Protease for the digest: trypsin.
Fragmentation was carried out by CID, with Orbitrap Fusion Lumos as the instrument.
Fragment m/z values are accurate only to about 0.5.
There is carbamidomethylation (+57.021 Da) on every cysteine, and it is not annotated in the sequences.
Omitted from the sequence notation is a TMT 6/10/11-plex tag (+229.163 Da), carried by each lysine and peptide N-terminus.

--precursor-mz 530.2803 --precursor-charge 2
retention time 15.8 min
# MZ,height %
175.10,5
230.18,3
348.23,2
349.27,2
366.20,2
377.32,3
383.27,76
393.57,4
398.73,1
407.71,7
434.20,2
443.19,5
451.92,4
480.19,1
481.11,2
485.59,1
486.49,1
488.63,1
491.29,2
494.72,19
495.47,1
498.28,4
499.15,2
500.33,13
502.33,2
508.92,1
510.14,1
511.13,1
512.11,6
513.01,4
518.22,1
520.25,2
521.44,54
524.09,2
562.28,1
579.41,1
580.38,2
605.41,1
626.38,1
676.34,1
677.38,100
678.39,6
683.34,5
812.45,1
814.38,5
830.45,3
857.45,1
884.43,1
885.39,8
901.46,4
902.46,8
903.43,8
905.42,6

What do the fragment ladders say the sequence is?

The precursor is at m/z 530.2803, its charge is 2+, and its neutral mass is 1058.546 Da.

The y ladder begins at 19.018 (water plus a proton) and is read from the C-terminus:
y1 175.10: +156.08 = R
y3 383.27: +208.17 = possibly A + H
y4 498.28: +115.01 = D
y6 683.34: +185.06 = possibly A + N, or G + Q
Last y ion to whole peptide (MH+): 376.21 = F with the terminal +229.16

b ladder from the N-terminus, baseline proton = 1.007:
b1 377.32: +376.31 = F with the terminal +229.16
b(n) 677.38: +300.06 = possibly H + Y, or N + W
b(n) 814.38: +137.00 = H
b(n) 885.39: +71.01 = A
Mass difference, last b ion to MH+ minus H2O: 156.15 = R

From these steps alone: F[185.06]DHAR.

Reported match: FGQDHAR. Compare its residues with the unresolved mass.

- GQ: calculated 185.080, observed 185.06
Total: 1058.546 Da calculated, 1058.546 Da from the precursor.

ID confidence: secure, 99%
Peak identities:
- b4, 677.38
- y3, 383.27
- prec-H2O^2, 521.44
- b6, 885.39
- b5^2, 407.71
- b4 13C, 678.39
- y1, 175.10
- y6, 683.34
- b5, 814.38
- y4, 498.28
- b1, 377.32